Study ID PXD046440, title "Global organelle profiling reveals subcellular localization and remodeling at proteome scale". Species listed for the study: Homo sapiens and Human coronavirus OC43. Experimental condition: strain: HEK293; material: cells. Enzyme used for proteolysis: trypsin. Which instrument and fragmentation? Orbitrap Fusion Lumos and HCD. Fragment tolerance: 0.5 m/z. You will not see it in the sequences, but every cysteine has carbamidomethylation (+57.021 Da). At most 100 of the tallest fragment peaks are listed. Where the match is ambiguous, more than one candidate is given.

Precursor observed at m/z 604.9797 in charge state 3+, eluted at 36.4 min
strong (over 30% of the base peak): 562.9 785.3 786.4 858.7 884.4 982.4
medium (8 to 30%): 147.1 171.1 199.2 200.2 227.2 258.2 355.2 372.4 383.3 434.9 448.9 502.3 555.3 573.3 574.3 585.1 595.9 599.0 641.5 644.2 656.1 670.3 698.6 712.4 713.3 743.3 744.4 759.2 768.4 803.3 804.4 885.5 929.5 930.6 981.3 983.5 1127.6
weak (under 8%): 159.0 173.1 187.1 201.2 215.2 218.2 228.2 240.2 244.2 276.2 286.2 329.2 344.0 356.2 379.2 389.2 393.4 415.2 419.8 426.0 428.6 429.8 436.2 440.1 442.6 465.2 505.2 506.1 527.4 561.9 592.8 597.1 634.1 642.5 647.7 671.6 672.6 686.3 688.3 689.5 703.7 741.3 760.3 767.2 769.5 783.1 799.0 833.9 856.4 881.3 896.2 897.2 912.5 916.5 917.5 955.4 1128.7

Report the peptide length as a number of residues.
It contains 17 residues.

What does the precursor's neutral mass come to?
With 1.00728 as the proton mass, (m/z − 1.00728) × 3 = 1811.917 Da.

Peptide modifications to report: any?
Negative.

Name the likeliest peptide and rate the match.
RLLGDDDVADGLAFHAK
Assignment confidence: high, 99%

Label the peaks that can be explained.
  147.1 y1
  218.2 y2
  355.2 y3
  502.3 y4
  573.3 y5
  686.3 y6
  743.3 y7
  372.4 y7 2+
  429.8 y8 2+
  929.5 y9
  465.2 y9 2+
  383.3 b3
  670.3 b6
  785.3 b7
  884.4 b8
  955.4 b9
  1127.6 b11
  833.9 b16 2+
  768.4 b7-NH3
  555.3 b5 or y5-H2O
  599.0 p-H2O 3+
  574.3 y5 isotope
  744.4 y7 isotope
  769.5 b7-NH3 isotope
  786.4 b7 isotope
  885.5 b8 isotope
  930.6 y9 isotope
  1128.7 b11 isotope

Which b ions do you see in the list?
b3, b6, b7, b8, b9, b11 and b16.

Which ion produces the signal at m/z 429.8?
For m/z 429.8, the assignment is y8 2+: the last 8 residues (DGLAFHAK), charge 2+.

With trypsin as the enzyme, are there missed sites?
Yes, 1: after R1.